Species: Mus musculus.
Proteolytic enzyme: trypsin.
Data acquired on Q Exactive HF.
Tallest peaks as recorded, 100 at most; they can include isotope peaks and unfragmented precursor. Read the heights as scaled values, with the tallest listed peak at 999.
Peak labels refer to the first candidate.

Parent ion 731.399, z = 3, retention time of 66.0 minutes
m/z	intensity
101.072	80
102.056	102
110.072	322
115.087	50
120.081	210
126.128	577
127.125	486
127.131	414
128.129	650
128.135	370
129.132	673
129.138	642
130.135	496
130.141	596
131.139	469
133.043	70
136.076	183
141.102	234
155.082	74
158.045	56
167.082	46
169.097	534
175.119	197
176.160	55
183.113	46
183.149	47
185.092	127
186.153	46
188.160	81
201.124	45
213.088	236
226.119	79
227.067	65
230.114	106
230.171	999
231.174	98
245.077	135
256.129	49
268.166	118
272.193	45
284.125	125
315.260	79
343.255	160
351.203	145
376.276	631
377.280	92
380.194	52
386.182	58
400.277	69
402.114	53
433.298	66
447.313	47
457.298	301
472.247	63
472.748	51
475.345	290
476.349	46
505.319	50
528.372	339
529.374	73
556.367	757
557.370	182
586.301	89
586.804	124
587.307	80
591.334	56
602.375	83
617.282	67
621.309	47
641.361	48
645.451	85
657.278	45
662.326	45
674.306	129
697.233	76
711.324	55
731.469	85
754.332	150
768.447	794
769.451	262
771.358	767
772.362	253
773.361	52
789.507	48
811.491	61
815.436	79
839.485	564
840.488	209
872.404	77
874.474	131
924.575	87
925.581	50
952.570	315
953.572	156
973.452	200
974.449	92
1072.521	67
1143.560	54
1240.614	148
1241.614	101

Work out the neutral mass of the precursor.
Subtract 1.00728 from the m/z and multiply the result by 3: 2191.175 Da.

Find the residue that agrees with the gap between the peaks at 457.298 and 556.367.
Gap: 99.069 | Match: valine (V) | Residue mass: 99.068

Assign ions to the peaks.
175.119 = y1 +R; 617.282 = y5; 674.306 = y6 +G; 771.358 = y7 +P; 386.182 = y7^2+; 872.404 = y8 +T; 973.452 = y9 +T; 1072.521 = y10 +V; 1143.560 = y11 +A; 1240.614 = y12 +P; 343.255 = b1 +[+229.1629]-L; 400.277 = b2 +G; 457.298 = b3 +G; 556.367 = b4 +V; 768.447 = b6 +PD; 839.485 = b7 +A; 952.570 = b8 +L; 657.278 = y6-17; 754.332 = y7-17; 315.260 = a1; 528.372 = a4; 811.491 = a7; 924.575 = a8; 256.129 = int TPG; 268.166 = int PAV; 284.125 = int PDA; 380.194 = int PGPQ; 101.072 = immonium Q; 133.043 = immonium C(cam); 230.171 = intact tag; 126.128 = reporter; 127.125 = reporter; 127.131 = reporter; 128.129 = reporter; 128.135 = reporter; 129.132 = reporter; 129.138 = reporter; 130.135 = reporter; 130.141 = reporter; 131.139 = reporter; 231.174 = intact tag isotope; 529.374 = a4 isotope; 557.370 = b4 isotope; 769.451 = b6 isotope; 772.362 = y7 isotope; 773.361 = y7 2nd isotope; 840.488 = b7 isotope; 925.581 = a8 isotope; 953.572 = b8 isotope; 974.449 = y9 isotope; 1241.614 = y12 isotope

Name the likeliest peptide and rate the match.
1. [+229.1629]-LGGVPDALPAVTTPGPQC[+57.0215]GR | 99%

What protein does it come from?
Programmed cell death protein 2-like (Pdcd2l, Q8C5N5), residues 32 to 51.